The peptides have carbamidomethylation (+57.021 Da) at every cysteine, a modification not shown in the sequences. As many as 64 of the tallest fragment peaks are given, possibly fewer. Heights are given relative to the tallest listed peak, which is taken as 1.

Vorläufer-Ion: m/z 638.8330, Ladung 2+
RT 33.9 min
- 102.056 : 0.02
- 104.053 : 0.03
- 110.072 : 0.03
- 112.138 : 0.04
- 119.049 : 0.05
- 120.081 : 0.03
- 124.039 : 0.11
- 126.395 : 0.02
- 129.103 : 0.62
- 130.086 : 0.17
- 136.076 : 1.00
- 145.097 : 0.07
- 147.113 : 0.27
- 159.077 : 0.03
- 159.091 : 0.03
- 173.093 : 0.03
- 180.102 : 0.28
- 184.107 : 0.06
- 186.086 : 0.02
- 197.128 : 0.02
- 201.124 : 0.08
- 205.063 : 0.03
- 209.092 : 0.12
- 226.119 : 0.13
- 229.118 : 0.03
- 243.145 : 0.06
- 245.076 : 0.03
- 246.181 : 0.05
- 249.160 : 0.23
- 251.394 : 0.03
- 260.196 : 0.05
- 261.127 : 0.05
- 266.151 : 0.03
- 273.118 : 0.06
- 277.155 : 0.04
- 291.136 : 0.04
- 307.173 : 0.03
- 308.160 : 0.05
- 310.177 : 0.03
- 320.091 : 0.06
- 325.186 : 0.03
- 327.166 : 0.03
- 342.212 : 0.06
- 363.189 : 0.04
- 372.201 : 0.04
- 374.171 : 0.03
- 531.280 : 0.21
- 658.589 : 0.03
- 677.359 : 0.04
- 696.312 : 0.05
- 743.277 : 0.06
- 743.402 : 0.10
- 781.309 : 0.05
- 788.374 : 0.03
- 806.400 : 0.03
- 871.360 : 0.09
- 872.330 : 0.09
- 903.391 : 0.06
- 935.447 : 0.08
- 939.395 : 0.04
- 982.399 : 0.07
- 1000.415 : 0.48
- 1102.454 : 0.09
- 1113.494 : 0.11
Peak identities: 147.113: y1, 260.196: y2, 677.359: y6, 806.400: y7, 935.447: y8, 243.145: b2, 342.212: b3, 129.103: y1-H2O, 130.086: y1-NH3, 226.119: b2-NH3, 325.186: b3-NH3, 102.056: imm. E, 104.053: imm. M
Putative peptide: NKVEETANMLK
Match confidence: 99%
PTMs: none
Chemical formula: C53H93N15O19S
Monoisotopic mass: 1275.6493 Da
Bonds covered: 6 of 10
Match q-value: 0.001
Source protein: Phosphoenolpyruvate-protein phosphotransferase (ptsI, S5ZX53)
Residues whose order the peaks leave open: N1-K2, T6-M9

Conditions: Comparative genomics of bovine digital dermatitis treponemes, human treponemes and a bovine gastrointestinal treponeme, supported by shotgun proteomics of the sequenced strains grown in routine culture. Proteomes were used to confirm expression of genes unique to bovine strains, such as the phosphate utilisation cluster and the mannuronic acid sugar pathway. Proteolytic enzyme: trypsin. Acquisition was done on Q Exactive.